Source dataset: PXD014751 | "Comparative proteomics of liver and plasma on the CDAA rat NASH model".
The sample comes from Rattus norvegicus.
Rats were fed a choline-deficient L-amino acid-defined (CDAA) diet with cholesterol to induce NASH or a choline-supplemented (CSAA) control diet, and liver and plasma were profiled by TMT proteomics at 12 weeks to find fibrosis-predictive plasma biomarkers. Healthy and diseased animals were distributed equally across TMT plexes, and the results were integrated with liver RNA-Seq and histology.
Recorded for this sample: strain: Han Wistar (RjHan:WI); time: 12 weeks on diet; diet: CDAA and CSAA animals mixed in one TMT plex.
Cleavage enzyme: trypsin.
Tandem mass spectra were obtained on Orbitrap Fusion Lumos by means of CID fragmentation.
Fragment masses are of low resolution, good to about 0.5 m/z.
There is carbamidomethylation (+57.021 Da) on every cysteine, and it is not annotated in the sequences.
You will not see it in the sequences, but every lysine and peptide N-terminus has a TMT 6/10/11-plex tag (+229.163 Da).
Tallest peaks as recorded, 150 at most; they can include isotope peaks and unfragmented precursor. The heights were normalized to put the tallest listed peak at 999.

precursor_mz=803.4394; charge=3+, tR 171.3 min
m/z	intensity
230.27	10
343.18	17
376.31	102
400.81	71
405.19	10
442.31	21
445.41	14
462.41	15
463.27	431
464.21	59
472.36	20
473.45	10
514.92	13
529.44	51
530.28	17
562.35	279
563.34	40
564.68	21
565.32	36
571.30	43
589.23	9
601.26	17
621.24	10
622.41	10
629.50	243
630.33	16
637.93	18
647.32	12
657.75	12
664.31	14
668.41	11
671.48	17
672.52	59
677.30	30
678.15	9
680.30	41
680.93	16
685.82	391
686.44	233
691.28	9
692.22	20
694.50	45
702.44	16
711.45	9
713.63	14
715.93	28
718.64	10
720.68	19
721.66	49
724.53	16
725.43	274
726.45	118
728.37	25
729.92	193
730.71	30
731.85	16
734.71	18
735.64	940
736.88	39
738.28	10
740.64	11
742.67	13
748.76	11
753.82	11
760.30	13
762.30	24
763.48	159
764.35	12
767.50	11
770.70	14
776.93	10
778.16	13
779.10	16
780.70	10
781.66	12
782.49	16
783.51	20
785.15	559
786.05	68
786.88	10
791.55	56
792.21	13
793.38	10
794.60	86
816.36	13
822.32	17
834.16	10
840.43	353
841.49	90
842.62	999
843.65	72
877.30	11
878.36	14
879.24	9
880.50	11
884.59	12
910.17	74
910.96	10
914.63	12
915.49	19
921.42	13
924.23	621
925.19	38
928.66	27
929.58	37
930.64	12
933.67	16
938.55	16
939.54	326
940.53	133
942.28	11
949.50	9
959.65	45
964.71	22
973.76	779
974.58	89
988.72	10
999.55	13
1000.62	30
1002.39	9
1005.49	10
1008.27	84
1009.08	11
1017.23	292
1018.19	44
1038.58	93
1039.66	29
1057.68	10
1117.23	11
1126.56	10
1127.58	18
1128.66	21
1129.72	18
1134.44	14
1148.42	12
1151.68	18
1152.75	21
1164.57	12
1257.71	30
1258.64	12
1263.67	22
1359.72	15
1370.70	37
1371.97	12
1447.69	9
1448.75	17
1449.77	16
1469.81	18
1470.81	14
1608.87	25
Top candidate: LRGEDQEAELVVDYVSK (confidence 0.99)
Chemical formula: C100[13C]8H176N24[15N]2O35
Calculated monoisotopic mass: 2407.3000 Da
Cleavages seen: 11 of 16
Marked peaks: 842.62 (b(13)++) | 735.64 (b(11)++) | 973.76 (b(15)++) | 924.23 (b(14)++) | 785.15 (b(12)++) | 463.27 (y(2)+) | 685.82 (b(10)++) | 840.43 (y(5)+) | 939.54 (y(6)+) | 1017.23 (b(16)++) | 562.35 (y(3)+) | 725.43 (y(4)+) | 629.50 (b(9)++) | 940.53 (y(6)+ M+1) | 726.45 (y(4)+ M+1) | 376.31 (y(1)+) | 1038.58 (y(7)+) | 841.49 (y(5)+ M+1) | 1008.27 (b(16)-H2O++) | 400.81 (b(5)++) | 464.21 (y(2)+ M+1) | 529.44 (b(7)++) | 563.34 (y(3)+ M+1) | 1370.70 (b(10)+) | 1257.71 (b(9)+) | 1039.66 (y(7)+ M+1) | 1608.87 (y(12)+) | 1263.67 (y(9)-NH3+) | 1128.66 (b(8)+) | 1129.72 (b(8)+ M+1) | 1258.64 (b(9)+ M+1)